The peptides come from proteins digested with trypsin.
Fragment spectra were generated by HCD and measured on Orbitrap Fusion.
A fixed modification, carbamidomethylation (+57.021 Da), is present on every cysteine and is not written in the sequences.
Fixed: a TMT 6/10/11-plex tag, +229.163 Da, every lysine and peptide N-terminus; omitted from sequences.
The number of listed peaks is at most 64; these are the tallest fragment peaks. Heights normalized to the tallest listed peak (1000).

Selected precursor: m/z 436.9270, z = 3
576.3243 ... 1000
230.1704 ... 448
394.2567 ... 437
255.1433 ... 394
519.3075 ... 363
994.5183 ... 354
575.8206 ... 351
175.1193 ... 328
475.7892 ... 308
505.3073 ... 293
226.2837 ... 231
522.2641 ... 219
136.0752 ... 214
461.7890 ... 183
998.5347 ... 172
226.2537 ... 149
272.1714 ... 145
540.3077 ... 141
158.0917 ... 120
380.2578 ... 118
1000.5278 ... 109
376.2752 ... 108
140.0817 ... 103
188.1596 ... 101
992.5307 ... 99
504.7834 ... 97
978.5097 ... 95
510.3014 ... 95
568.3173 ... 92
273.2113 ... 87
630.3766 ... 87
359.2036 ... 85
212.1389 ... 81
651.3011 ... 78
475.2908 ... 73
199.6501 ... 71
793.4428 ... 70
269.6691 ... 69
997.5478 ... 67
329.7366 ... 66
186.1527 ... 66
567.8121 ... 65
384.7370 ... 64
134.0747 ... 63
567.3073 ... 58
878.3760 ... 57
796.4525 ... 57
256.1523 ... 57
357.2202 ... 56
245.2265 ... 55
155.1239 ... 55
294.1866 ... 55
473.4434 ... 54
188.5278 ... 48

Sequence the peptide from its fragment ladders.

Neutral mass 1307.759 Da (precursor m/z 436.9270, 3+).

Beginning at water plus a proton (19.018), read the y ions from the C-terminus:
y1 175.1193: +156.1015 = R
y2 272.1714: +97.0521 = P
y3 359.2036: +87.0322 = S
y4 522.2641: +163.0605 = Y
y5 651.3011: +129.0370 = E
The gap from the last y ion to the whole peptide (MH+) is 657.47, which corresponds to a gap that could be A + K(+229.16), after taking off the terminal +229.16

Result: [gap 657.47]EYSPR, incomplete where a mass is shown.

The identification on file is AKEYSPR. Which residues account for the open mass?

The gap of 657.47 is [TMT6plex]-AK[TMT6plex], calculated 657.458.
Total: 1307.760 Da calculated, 1307.759 Da from the precursor.

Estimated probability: 99%
Fragment annotation:
136.0752  immonium Y
158.0917  y1-NH3
175.1193  y1
230.1704  intact tag
255.1433  y2-NH3
272.1714  y2
273.2113  a1
329.7366  b2++
359.2036  y3
394.2567  b3++
475.7892  b4++
504.7834  y6++
510.3014  b5-H2O++
519.3075  b5++
522.2641  y4
651.3011  y5